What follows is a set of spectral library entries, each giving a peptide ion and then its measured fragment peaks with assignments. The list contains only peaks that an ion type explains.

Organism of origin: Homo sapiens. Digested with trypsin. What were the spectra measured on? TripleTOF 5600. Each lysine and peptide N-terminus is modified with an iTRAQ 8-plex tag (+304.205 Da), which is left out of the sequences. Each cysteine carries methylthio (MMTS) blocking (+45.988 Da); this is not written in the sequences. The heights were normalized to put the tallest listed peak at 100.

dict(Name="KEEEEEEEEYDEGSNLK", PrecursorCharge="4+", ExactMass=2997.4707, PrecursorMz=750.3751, peak_list=[
    (451.314, 100, "y1"),
    (136.077, 50, "Imm-Y"),
    (564.399, 26, "y2"),
    (1769.842, 18, "b9"),
    (245.078, 17, "internal DE"),
    (1511.770, 15, "b7"),
    (678.443, 13, "y3"),
    (279.097, 12, "internal YD"),
    (305.211, 12, "whole tag"),
    (691.862, 11, "b6++"),
    (1640.799, 9, "b8"),
    (661.419, 8, "y3-NH3"),
    (102.055, 8, "Imm-E"),
    (1024.478, 7, "b11++"),
    (408.139, 7, "internal EYD"),
    (562.828, 6, "b4++"),
    (765.476, 6, "y4"),
    (627.342, 6, "b5++"),
    (217.082, 6, "internal DE-CO"),
    (202.081, 5, "internal SN"),
    (282.706, 5, "y2++"),
    (995.606, 5, "b3"),
    (737.508, 5, "b1"),
    (251.104, 4, "internal YD-CO"),
    (200.140, 4, "internal NL-CO"),
    (228.132, 3, "internal NL"),
    (433.784, 3, "b2++"),
    (748.438, 3, "y4-NH3"),
    (951.532, 3, "y6"),
    (934.513, 3, "y6-NH3")
])
Confidence: very high, 99%

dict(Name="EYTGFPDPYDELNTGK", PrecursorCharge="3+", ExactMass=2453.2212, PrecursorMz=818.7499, peak_list=[
    (723.445, 100, "y4"),
    (434.255, 87, "b1"),
    (609.375, 63, "y3"),
    (902.467, 51, "b5"),
    (755.377, 50, "b4"),
    (597.310, 50, "b2"),
    (1114.530, 34, "b7"),
    (508.334, 25, "y2"),
    (569.321, 25, "a2"),
    (591.374, 25, "y3-H2O"),
    (698.364, 25, "b3"),
    (1374.666, 25, "b9")
])
Confidence: very high, 99%

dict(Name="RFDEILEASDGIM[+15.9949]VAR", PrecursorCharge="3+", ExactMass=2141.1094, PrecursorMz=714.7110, peak_list=[
    (852.448, 100, "b4"),
    (598.365, 62, "y6-CH4SO"),
    (965.534, 54, "b5"),
    (871.465, 33, "y9-CH4SO"),
    (723.409, 32, "b3"),
    (800.424, 32, "y8-CH4SO"),
    (1207.661, 29, "b7"),
    (1078.621, 26, "b6"),
    (175.119, 23, "y1"),
    (662.364, 22, "y6"),
    (1000.507, 20, "y10-CH4SO"),
    (2142.123, 19, "prec"),
    (864.425, 18, "y8"),
    (243.134, 16, "internal EI"),
    (428.260, 13, "y4-CH4SO"),
    (935.477, 12, "y9"),
    (824.453, 12, "a4"),
    (1050.629, 11, "a6"),
    (1278.706, 10, "b8"),
    (345.224, 9, "y3"),
    (229.129, 9, "y2-NH3"),
    (1064.512, 9, "y10"),
    (492.265, 9, "y4"),
    (835.431, 8, "b4-NH3"),
    (937.540, 8, "a5"),
    (706.383, 8, "b3-NH3"),
    (777.401, 7, "y7"),
    (246.158, 7, "y2"),
    (158.093, 6, "y1-NH3"),
    (260.090, 6, "internal SDG"),
    (1355.723, 5, "y13-CH4SO"),
    (1537.785, 5, "b11"),
    (541.349, 5, "y5-CH4SO"),
    (740.880, 5, "b10++"),
    (231.160, 4, "b1++"),
    (948.517, 4, "b5-NH3"),
    (215.139, 4, "internal EI-CO"),
    (1179.666, 4, "a7"),
    (102.056, 4, "Imm-E"),
    (591.353, 4, "b2-NH3"),
    (1177.584, 3, "y11")
])
Confidence: very high, 99%

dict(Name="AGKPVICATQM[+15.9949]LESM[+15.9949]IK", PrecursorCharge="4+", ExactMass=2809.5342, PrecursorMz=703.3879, peak_list=[
    (451.319, 100, "y1"),
    (564.401, 34, "y2"),
    (531.349, 24, "b5++"),
    (697.923, 24, "b8++"),
    (734.466, 24, "y4-CH4SO"),
    (865.576, 19, "b3"),
    (376.251, 14, "b1"),
    (885.965, 14, "b11++"),
    (1495.842, 5, "b9")
])
Confidence: very high, 99%

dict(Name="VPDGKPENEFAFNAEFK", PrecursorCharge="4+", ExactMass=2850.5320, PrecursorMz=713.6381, peak_list=[
    (404.280, 100, "b1"),
    (451.317, 66, "y1"),
    (598.384, 56, "y2"),
    (305.211, 27, "whole tag"),
    (727.425, 19, "y3"),
    (553.340, 18, "b5++"),
    (376.286, 15, "a1"),
    (262.120, 14, "internal FN"),
    (798.468, 12, "y4"),
    (470.189, 12, "internal PENE"),
    (341.143, 10, "internal PEN"),
    (709.414, 8, "y3-H2O"),
    (1792.968, 7, "b11"),
    (787.942, 7, "b9++"),
    (333.157, 6, "internal AFN"),
    (912.516, 6, "y5"),
    (186.088, 5, "internal NA"),
    (861.469, 5, "b10++"),
    (1389.717, 4, "y9-NH3"),
    (102.055, 4, "Imm-E")
])
Confidence: very high, 99%

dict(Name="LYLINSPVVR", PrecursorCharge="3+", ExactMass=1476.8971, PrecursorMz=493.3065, peak_list=[
    (418.295, 100, "b1"),
    (581.359, 70, "b2"),
    (470.316, 64, "y4"),
    (671.385, 50, "y6"),
    (557.343, 40, "y5"),
    (694.434, 37, "b3"),
    (175.121, 33, "y1"),
    (136.078, 27, "Imm-Y"),
    (305.212, 27, "whole tag"),
    (197.129, 20, "internal PV"),
    (553.363, 20, "a2"),
    (257.161, 17, "y2-NH3"),
    (373.259, 13, "y3"),
    (390.304, 13, "a1"),
    (767.446, 7, "y7-NH3"),
    (921.554, 7, "b5")
])
Confidence: very high, 99%